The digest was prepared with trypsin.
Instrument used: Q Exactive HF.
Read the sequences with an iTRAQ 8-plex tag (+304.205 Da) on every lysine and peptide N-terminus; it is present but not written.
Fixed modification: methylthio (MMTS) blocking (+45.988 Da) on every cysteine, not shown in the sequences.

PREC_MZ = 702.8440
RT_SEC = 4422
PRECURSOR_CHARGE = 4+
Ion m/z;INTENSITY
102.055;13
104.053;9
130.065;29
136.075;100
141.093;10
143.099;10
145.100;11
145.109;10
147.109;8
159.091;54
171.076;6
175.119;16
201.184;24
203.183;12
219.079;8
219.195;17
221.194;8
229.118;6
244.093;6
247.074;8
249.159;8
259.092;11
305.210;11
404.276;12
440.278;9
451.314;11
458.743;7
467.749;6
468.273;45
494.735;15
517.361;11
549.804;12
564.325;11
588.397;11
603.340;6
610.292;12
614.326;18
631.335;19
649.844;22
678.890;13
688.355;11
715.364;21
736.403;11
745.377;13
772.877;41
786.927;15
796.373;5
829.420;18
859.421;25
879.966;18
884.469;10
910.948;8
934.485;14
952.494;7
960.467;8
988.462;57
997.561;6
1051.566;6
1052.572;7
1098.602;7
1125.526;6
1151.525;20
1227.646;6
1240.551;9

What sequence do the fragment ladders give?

Charge 4+ and m/z 702.8440 put the neutral mass of the precursor at 2807.347 Da.

Reading from the C-terminal end, the y series starts at water plus a proton (19.018):
y1 175.119: +156.101 = R
y? 884.469: +709.350 = a stretch that the mass alone does not identify
y? 997.561: +113.092 = L/I
y? 1098.602: +101.041 = T
y? 1227.646: +129.044 = E
Beyond the last y ion, up to the whole peptide (MH+): 1580.71 = a stretch that the mass alone does not identify

b ladder, starting at 1.007 for a proton, read from the N-terminus:
b1 468.273: +467.266 = Y with the terminal +304.21
b2 631.335: +163.062 = Y
b3 688.355: +57.020 = G
b4 745.377: +57.022 = G
b5 859.421: +114.044 = N
b6 988.462: +129.041 = E
b7 1151.525: +163.063 = Y

Given the precursor mass, the b ion at 1151.525 and the y ion at 1227.646 break bonds that are 430.19 apart: a stretch that the mass alone does not identify

These steps get as far as YYGGNEY{430.19}ETL{709.350}R, leaving the gaps open. Leu and Ile weigh the same, so both are written L.

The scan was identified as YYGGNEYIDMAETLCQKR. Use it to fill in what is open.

IDMA weighs 430.189, for the gap of 430.19.
C(mmts)QK(itraq8) weighs 709.356, for the gap of 709.350.
The peptide's calculated mass is 2807.354 Da.

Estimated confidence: 99%
Annotated peaks: 136.08 -> Y immonium; 988.46 -> b(6); 468.27 -> b(1); 772.88 -> y(10)^2; 859.42 -> b(5); 649.84 -> y(8)^2; 715.36 -> y(9)^2; 1151.53 -> b(7); 631.34 -> b(2); 829.42 -> y(11)^2; 614.33 -> y(7)^2; 175.12 -> y(1); 102.06 -> E immonium; 745.38 -> b(4); 549.80 -> y(6)^2; 305.21 -> cleaved tag; 688.36 -> b(3); 884.47 -> y(4); 104.05 -> M immonium; 440.28 -> a(1); 910.95 -> y(12)^2; 960.47 -> a(6); 247.07 -> int DM; 219.08 -> int DM-28; 1098.60 -> y(6); 603.34 -> a(2); 997.56 -> y(5); 229.12 -> int ID; 244.09 -> int NE; 1227.65 -> y(7)